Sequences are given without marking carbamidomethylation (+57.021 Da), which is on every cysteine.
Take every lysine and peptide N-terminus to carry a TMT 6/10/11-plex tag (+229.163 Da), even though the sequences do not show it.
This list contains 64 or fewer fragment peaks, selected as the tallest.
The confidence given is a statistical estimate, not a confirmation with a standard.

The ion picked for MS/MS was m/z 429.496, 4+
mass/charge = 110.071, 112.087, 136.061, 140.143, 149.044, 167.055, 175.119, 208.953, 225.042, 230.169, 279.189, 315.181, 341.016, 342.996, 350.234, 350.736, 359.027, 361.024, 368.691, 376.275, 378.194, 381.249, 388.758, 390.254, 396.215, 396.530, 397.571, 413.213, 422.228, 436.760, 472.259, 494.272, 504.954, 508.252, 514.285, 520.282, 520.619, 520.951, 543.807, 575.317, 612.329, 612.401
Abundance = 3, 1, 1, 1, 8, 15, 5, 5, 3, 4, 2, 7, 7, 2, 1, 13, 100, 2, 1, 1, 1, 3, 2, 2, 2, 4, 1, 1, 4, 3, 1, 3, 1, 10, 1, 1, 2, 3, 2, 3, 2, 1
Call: RQDVDGDAPKR
Match confidence: firm
Modified residues: only the fixed ones
Elemental formula: C66[13C]8H125N21[15N]2O23
Monoisotopic mass: 1713.9528 Da
Intensity explained: 24%
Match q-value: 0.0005
From protein: Zinc finger CCCH domain-containing protein 13 isoform X1 (zc3h13, A0AC58J6R4)
Position in protein: 100-110
Species: Danio rerio
Observed mass: 1713.955 Da
Annotated peaks: [(112.087, "imm R-NH3"), (175.119, "y1"), (230.169, "tag ion"), (315.181, "b3 2+"), (350.736, "y4 2+"), (422.228, "b5 2+"), (436.760, "y6 2+"), (494.272, "y7 2+"), (508.252, "b7 2+"), (514.285, "b10 3+"), (543.807, "y8 2+"), (612.329, "b3-NH3"), (612.401, "y3-NH3")]

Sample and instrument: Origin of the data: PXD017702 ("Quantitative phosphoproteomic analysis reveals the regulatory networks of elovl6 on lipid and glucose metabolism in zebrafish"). Sample origin: Danio rerio. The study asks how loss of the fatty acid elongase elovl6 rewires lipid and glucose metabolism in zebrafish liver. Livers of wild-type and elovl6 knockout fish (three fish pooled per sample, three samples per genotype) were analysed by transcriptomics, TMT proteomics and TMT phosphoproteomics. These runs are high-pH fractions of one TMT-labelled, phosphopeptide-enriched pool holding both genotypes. The enzyme used for digestion was trypsin. Instrument: Q Exactive Plus, HCD.